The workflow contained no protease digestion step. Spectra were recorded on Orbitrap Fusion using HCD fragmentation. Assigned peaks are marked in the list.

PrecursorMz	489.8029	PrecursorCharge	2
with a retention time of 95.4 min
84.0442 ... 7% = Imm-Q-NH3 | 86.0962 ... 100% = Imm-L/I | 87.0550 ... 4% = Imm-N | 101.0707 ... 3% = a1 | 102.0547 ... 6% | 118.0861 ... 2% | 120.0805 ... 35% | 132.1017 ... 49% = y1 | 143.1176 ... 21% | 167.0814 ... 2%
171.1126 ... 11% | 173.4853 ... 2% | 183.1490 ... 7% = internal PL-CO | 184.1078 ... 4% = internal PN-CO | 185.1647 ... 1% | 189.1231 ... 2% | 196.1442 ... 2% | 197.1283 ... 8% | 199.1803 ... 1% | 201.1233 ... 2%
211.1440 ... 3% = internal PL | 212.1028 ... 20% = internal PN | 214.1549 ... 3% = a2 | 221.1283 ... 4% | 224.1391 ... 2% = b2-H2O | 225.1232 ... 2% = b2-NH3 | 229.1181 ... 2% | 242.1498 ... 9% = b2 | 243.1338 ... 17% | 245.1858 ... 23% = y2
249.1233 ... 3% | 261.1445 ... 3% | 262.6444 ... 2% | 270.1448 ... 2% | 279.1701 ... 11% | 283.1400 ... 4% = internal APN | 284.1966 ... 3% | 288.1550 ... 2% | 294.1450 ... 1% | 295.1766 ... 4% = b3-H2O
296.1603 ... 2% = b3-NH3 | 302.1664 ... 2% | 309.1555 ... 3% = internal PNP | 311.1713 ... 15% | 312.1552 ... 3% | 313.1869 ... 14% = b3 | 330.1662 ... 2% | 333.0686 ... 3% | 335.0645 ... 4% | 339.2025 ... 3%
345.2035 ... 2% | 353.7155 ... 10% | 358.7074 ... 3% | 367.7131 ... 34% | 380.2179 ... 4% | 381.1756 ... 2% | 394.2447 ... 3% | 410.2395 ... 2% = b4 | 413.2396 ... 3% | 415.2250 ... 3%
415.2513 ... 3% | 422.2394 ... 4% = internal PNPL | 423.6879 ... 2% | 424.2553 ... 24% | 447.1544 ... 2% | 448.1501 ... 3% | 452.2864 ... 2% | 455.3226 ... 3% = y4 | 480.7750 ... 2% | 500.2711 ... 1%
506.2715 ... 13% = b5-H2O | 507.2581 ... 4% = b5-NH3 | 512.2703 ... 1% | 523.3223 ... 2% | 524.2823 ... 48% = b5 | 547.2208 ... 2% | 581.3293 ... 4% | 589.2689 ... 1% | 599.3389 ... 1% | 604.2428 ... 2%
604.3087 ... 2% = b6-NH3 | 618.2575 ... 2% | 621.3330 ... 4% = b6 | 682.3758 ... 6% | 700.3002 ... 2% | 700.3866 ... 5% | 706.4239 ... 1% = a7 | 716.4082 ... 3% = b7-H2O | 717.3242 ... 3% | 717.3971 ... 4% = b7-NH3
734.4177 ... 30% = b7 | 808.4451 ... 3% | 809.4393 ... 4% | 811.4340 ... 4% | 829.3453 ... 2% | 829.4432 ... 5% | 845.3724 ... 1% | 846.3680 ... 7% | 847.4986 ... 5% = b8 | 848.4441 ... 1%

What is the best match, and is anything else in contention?
QLAPNPLLL, 99%
Apparently also in the isolation window: AVIESVTFL [z=2] - b2 171.1126, y2 279.1701, b3 284.1966, y3 380.2179, b4 413.2396, b5 500.2711, b6 599.3389, b7 700.3866, y7 808.4451